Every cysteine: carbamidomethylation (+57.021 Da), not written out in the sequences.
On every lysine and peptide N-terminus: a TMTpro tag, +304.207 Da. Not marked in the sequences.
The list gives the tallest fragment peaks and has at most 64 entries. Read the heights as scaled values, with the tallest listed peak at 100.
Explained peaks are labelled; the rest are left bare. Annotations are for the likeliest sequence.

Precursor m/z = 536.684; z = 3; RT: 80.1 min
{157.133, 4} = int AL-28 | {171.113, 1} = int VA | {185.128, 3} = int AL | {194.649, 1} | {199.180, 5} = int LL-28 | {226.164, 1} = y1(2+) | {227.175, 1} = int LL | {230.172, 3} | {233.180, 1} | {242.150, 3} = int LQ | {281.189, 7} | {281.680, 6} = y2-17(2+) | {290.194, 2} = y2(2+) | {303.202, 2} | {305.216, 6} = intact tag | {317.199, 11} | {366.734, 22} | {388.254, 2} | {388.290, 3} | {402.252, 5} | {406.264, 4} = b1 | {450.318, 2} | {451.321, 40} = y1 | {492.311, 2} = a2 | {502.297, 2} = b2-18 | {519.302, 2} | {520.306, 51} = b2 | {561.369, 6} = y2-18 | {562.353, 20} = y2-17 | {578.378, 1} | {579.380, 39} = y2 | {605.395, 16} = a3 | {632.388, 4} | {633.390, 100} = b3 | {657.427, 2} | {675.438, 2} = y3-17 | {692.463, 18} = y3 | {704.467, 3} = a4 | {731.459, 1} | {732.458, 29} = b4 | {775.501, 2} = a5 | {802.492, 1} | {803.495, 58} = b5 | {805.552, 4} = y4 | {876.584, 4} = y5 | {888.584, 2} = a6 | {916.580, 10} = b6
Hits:
#1 TNIVALLQK	99%
Mods: only the fixed ones
Monoisotopic mass: 1607.0267 Da
Intensity explained: 86%
Observed mass: 1607.030 Da
Residues the ladder does not order: none

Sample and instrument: Sample organism: Homo sapiens. Peptides were produced with trypsin as the protease. MS2 fragmentation method: HCD.